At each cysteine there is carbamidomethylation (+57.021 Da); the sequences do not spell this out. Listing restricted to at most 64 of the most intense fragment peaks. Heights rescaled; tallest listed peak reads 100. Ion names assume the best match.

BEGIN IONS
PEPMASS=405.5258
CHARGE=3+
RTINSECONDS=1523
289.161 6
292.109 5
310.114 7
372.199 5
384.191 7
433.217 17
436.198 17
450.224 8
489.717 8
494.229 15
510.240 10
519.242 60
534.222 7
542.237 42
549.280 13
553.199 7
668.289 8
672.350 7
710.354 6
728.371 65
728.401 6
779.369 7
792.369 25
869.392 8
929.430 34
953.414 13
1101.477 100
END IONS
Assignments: 289.161 -> y2; 436.198 -> y3; 549.280 -> y4; 792.369 -> y7; 929.430 -> y8; 1101.477 -> y10; 779.369 -> b8; 372.199 -> y3-CH4SO; 728.371 -> y7-CH4SO; 542.237 -> y10-H2O++; 384.191 -> p-CH4SO+++; 310.114 -> int DGH
Candidate: LDGHGGELM(+15.99)NR (99%)
Calculated mass: 1213.5510 Da | Precursor mass error: +3.8 ppm | Share of listed intensity explained: 64%

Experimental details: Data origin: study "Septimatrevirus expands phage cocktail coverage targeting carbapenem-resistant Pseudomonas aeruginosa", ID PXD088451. The digesting enzyme was trypsin. These spectra were measured on timsTOF HT.